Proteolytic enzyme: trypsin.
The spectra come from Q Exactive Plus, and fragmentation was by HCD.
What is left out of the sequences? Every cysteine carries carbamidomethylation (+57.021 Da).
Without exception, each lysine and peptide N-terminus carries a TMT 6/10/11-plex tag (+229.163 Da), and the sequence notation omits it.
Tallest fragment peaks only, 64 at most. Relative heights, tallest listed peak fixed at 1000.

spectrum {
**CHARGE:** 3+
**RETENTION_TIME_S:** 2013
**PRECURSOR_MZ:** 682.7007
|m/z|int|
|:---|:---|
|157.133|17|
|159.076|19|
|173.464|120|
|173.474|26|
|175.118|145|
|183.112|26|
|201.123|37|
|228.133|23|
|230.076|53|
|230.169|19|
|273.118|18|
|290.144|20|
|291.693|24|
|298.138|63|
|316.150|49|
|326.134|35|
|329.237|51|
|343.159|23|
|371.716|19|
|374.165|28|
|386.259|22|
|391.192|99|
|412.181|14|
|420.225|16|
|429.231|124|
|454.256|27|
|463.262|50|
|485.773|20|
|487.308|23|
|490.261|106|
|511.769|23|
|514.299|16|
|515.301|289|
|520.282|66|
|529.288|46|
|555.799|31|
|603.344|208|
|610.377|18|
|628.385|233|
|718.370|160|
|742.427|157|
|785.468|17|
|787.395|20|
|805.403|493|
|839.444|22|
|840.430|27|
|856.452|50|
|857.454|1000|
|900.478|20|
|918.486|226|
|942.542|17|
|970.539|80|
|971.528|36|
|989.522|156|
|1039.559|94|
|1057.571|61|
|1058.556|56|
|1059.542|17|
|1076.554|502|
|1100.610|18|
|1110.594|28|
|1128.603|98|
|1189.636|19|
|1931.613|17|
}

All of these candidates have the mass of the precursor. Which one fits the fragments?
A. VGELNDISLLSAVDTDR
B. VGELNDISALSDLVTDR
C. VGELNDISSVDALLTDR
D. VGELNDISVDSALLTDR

B
Matched fragment ions of the b and y series: 14 for A, 20 for B, 14 for C and 14 for D.

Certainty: 0.99
Labelled peaks: 857.454 [b6] | 1076.554 [y10] | 805.403 [y7] | 515.301 [b3] | 628.385 [b4] | 918.486 [y8] | 603.344 [y5] | 718.370 [y6] | 742.427 [b5] | 989.522 [y9] | 175.118 [y1] | 429.231 [LSDL internal] | 490.261 [y4] | 391.192 [y3] | 1128.603 [b9] | 1039.559 [b8-H2O] | 970.539 [b7] | 298.138 [DIS-H2O internal] | 1057.571 [b8] | 230.076 [ND internal] | 329.237 [b1] | 316.150 [DIS internal] | 201.123 [IS internal] | 1110.594 [b9-H2O] | 374.165 [y3-NH3] | 840.430 [b6-NH3] | 183.112 [IS-H2O internal] | 228.133 [LN internal] | 487.308 [a3] | 343.159 [LND internal] | 839.444 [b6-H2O] | 386.259 [b2] | 900.478 [y8-H2O] | 787.395 [y7-H2O] | 290.144 [y2] | 230.169 [whole tag] | 1189.636 [y11] | 159.076 [SA internal] | 610.377 [b4-H2O] | 1100.610 [a9] | 273.118 [y2-NH3] | 942.542 [a7]